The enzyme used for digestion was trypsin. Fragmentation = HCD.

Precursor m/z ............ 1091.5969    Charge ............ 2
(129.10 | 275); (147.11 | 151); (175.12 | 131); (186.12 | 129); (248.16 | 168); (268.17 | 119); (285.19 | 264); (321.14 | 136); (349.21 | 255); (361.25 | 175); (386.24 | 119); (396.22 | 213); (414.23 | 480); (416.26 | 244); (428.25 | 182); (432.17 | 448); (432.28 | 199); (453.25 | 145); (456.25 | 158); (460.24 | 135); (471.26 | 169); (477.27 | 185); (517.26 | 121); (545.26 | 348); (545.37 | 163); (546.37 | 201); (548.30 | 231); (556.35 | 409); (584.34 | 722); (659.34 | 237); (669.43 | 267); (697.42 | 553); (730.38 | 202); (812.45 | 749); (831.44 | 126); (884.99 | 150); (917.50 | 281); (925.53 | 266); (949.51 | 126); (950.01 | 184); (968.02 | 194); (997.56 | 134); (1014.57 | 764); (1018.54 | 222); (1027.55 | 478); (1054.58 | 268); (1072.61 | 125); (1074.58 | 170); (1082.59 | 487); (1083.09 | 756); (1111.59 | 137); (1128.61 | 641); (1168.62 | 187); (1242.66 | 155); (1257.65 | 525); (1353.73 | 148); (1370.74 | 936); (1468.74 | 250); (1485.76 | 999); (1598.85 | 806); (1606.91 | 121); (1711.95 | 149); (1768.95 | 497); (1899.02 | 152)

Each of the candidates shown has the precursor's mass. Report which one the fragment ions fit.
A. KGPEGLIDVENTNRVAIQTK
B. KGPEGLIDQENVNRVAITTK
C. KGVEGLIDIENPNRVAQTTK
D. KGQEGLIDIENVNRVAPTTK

C, sequence KGVEGLIDIENPNRVAQTTK.

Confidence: almost certain
Matched peaks: 129.10 (y1-H2O), 147.11 (y1), 186.12 (b2), 248.16 (y2), 268.17 (b3-NH3), 285.19 (b3), 349.21 (y3), 386.24 (a4), 396.22 (b4-H2O), 414.23 (b4), 453.25 (b5-H2O), 460.24 (y4-NH3), 471.26 (b5), 477.27 (y4), 548.30 (y5), 556.35 (a6), 584.34 (b6), 669.43 (a7), 697.42 (b7), 812.45 (b8), 884.99 (y16²⁺), 917.50 (b17²⁺), 925.53 (b9), 968.02 (b18²⁺), 1014.57 (y9), 1018.54 (b19²⁺), 1027.55 (y19²⁺), 1054.58 (b10), 1082.59 (precursor-H2O²⁺), 1083.09 (precursor-NH3²⁺), 1111.59 (y10-NH3), 1128.61 (y10), 1168.62 (b11), 1257.65 (y11), 1370.74 (y12), 1468.74 (y13-NH3), 1485.76 (y13), 1598.85 (y14), 1711.95 (y15), 1768.95 (y16)